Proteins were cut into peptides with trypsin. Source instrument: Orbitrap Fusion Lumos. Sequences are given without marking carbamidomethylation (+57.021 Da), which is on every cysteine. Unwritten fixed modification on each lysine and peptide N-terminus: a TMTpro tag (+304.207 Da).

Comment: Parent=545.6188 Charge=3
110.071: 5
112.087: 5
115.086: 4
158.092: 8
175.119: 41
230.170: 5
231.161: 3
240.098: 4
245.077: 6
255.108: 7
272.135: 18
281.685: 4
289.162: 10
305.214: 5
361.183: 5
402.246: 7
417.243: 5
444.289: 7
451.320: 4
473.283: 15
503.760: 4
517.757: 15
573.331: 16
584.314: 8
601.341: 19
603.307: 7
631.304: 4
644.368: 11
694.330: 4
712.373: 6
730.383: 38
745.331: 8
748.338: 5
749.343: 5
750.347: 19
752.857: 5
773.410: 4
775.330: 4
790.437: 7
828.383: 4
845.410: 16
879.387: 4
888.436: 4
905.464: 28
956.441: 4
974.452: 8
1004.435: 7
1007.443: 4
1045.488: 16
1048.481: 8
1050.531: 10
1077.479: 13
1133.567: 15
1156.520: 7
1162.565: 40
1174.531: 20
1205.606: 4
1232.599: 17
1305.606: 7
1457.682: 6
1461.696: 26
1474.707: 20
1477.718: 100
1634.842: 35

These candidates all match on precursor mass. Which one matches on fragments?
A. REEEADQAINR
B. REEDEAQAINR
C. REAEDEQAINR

REAEDEQAINR, listed as C. Matched b and y ions: 10 for A, 10 for B and 15 for C.

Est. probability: 0.99
Fragment matches: 175.119 y1+, 1162.565 b7+, 730.383 y6+, 1634.842 parent+, 905.464 b5+, 1174.531 y10+, 601.341 y5+, 272.135 y2-NH3+, 1045.488 y9+, 573.331 b2-NH3+, 845.410 y7+, 517.757 b6++, 473.283 y4+, 644.368 b3-NH3+, 289.162 y2+, 584.314 y5-NH3+, 974.452 y8+, 158.092 y1-NH3+, 1156.520 y10-H2O+, 790.437 b4+, 402.246 y3+, 712.373 y6-H2O+, 245.077 internal-ED, 112.087 Imm-R-NH3, 305.214 whole tag, 956.441 y8-H2O+, 828.383 y7-NH3+, 773.410 b4-NH3+, 888.436 b5-NH3+, 231.161 b1++